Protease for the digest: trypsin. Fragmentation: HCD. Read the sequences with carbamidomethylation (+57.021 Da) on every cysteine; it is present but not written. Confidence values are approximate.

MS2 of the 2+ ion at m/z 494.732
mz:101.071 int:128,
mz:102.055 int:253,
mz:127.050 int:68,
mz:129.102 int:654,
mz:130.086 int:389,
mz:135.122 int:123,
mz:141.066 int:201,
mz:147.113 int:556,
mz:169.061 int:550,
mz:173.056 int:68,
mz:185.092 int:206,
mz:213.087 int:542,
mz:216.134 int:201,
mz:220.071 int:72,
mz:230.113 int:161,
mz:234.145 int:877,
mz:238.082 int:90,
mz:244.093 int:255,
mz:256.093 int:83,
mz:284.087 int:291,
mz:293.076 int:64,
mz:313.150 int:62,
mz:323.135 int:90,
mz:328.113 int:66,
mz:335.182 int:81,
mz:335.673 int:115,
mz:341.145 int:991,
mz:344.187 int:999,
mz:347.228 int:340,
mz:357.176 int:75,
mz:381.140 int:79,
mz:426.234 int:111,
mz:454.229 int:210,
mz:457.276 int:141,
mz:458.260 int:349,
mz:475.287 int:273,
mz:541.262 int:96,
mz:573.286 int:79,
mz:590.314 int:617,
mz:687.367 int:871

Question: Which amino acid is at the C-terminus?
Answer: Lysine [K].

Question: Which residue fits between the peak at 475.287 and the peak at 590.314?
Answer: Measured gap 115.027 versus residue mass 115.027: a match to aspartate (D).

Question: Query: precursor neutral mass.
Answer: Computed: 987.449 Da. Method: (m/z − 1.00728) × 2.

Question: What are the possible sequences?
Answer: EGDPDQLSK
Reliability: 0.99

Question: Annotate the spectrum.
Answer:
344.187 y6^2
341.145 internal PDQ
234.145 y2
687.367 y6
129.102 y1-H2O
590.314 y5
147.113 y1
169.061 b2-H2O
213.087 internal DP
130.086 y1-NH3
458.260 y4-NH3
347.228 y3
284.087 b3-H2O
475.287 y4
244.093 internal DQ
102.055 a1
454.229 internal PDQL
185.092 internal DP-CO
216.134 y2-H2O
457.276 y4-H2O
101.071 imm(Q)
335.673 y6-NH3^2
541.262 internal PDQLS
335.182 y6-H2O^2
573.286 y5-NH3
381.140 b4-H2O
357.176 internal DQL
173.056 internal GD
328.113 internal DPD